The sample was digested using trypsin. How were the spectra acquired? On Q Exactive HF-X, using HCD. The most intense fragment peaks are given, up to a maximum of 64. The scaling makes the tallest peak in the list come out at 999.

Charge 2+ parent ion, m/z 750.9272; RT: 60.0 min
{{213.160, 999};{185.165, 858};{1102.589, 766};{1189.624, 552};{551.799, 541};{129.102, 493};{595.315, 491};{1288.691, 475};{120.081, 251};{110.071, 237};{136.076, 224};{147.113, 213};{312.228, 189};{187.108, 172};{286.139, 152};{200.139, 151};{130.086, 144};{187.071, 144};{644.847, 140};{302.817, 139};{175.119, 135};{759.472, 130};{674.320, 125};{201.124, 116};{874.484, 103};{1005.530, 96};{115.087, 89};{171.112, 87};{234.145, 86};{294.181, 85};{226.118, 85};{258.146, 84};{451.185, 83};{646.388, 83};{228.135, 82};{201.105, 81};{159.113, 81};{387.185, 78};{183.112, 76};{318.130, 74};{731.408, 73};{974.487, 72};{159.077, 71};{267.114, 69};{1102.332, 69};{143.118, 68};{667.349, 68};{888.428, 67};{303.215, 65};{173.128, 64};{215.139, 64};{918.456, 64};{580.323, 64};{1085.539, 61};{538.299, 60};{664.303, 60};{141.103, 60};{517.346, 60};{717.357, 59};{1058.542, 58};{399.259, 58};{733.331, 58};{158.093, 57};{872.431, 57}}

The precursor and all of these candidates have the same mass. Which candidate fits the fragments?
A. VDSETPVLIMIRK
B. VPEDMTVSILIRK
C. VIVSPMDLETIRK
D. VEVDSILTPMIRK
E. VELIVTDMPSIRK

Answer: C, VIVSPMDLETIRK. b and y ions matched: 3 for A, 3 for B, 15 for C, 3 for D and 4 for E.

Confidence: firm
Fragment annotation:
213.160,b2
185.165,a2
1102.589,y9
1189.624,y10
551.799,y9++
129.102,y1-H2O
595.315,y10++
1288.691,y11
147.113,y1
312.228,b3
187.108,internal-VS
130.086,y1-NH3
644.847,y11++
759.472,y6
1005.530,y8
646.388,y5
159.113,internal-VS-CO
303.215,y2
215.139,internal-TI
517.346,y4
399.259,b4